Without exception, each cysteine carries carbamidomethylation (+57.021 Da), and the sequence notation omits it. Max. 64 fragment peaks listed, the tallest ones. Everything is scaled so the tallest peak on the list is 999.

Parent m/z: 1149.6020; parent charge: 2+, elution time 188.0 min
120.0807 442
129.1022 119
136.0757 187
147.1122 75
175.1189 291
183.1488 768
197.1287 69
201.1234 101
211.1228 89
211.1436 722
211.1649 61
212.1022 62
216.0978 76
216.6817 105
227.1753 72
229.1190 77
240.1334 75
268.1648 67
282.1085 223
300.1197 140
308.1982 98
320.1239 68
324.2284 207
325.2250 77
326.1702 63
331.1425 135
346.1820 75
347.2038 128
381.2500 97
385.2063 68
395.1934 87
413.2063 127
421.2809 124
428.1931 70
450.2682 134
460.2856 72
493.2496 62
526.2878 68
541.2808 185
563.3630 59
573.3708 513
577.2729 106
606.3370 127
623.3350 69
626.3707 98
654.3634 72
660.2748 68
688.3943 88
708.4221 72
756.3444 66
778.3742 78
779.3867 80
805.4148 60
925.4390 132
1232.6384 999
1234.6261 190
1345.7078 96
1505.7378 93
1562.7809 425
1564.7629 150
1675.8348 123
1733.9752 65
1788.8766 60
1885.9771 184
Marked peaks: 120.0807 (immonium F); 175.1189 (y1); 183.1488 (internal-PL-CO); 201.1234 (internal-DL-CO); 211.1436 (internal-PL); 227.1753 (internal-LL); 229.1190 (internal-DL); 282.1085 (b3-H2O); 300.1197 (b3); 308.1982 (internal-PLP); 324.2284 (internal-LPL); 331.1425 (internal-LGC); 347.2038 (y3); 381.2500 (internal-PLLG); 385.2063 (a4); 395.1934 (b4-H2O); 413.2063 (b4); 421.2809 (internal-PLPL); 428.1931 (internal-GCIP); 460.2856 (y4); 541.2808 (internal-PLLGC); 573.3708 (y5); 623.3350 (b6); 654.3634 (internal-PLLGCI); 660.2748 (internal-PWNFD); 688.3943 (y6); 1232.6384 (y10); 1345.7078 (y11); 1505.7378 (y12); 1562.7809 (y13); 1675.8348 (y14); 1885.9771 (y16)
Potential peptides: {"N[Deamidated]SPLPLLGCIPWNFDLIATR": "95%"}
Elemental formula: C106H164N26O29S
Calculated monoisotopic mass: 2297.1878 Da
Precursor mass error: +0.7 ppm
Bonds covered: 12 of 19
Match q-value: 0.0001
Source protein: Phosphate acetyltransferase (pta, B4EZE0)
Residues: 210-229
Protein's organism: Proteus mirabilis
Order taken from the database: N1-P3, P5-L6, P11-F14, A18-T19

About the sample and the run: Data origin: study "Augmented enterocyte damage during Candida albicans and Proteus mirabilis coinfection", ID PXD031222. Species listed for the study: Candida albicans and Proteus mirabilis HI4320. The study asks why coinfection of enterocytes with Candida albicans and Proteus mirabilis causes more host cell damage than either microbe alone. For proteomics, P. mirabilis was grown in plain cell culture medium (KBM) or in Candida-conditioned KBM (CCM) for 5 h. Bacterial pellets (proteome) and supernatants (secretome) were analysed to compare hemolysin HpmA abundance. Digestion was done with trypsin. The mass spectrometer used for acquisition was Q Exactive HF.